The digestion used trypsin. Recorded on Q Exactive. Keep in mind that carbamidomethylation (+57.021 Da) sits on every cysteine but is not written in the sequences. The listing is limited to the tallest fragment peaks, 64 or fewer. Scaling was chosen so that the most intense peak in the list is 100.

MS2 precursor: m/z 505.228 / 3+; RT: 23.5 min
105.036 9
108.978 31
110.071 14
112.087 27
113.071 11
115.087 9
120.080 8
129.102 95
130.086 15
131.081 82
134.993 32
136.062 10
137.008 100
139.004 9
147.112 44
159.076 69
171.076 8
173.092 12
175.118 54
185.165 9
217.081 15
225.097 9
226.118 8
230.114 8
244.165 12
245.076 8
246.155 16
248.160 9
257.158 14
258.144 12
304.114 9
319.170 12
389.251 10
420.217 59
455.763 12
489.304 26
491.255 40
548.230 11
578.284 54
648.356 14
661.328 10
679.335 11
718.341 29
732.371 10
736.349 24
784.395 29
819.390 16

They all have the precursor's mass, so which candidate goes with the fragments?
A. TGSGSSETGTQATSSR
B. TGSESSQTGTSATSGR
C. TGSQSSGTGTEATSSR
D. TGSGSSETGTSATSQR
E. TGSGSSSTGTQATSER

TGSESSQTGTSATSGR, choice B.

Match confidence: firm, 99%
What each peak is:
112.09  R-NH3 immonium
131.08  a2
159.08  b2
173.09  internal AT
175.12  y1
217.08  internal SE
230.11  internal QT
304.11  internal SES
319.17  y3
420.22  y4
491.26  y5
578.28  y6
661.33  y7-H2O
679.34  y7
718.34  y8-H2O
736.35  y8
819.39  y9-H2O